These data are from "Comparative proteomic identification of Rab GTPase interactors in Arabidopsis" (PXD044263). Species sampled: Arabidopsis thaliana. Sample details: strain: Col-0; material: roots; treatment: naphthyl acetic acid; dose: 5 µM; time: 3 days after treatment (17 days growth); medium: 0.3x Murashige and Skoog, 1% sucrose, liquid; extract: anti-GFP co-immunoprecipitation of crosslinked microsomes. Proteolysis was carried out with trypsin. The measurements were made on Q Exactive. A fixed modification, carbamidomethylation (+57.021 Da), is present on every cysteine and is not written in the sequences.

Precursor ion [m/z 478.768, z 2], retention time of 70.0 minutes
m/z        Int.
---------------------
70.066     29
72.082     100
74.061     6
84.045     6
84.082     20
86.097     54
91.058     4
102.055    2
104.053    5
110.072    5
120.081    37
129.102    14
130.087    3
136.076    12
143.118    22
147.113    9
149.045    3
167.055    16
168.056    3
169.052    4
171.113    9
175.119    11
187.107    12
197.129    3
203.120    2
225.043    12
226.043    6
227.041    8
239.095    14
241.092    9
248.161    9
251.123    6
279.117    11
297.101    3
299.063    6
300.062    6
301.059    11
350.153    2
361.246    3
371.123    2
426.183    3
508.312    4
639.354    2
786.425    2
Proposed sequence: VAFMFLTK [99%]
Molecular formula: C47H73N9O10S; Monoisotopic mass: 955.5201 Da; Explained intensity: 63%; Bonds covered: 6 of 7; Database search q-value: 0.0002; Source protein: At5g11730 (At5g11730, Q9LYF7); Protein positions: 119-126; Protein's organism: Arabidopsis thaliana; Order not fixed by the main ion series: V1-A2
Fragment matches: 147.113 = y1, 248.161 = y2, 361.246 = y3, 508.312 = y4, 639.354 = y5, 786.425 = y6, 171.113 = b2, 129.102 = y1-18, 130.087 = y1-17, 143.118 = a2, 251.123 = int(FM-28), 279.117 = int(FM), 350.153 = int(AFM), 426.183 = int(FMF), 72.082 = Imm-V, 74.061 = Imm-T, 84.082 = Imm-K-17, 86.097 = Imm-L/I, 104.053 = Imm-M, 120.081 = Imm-F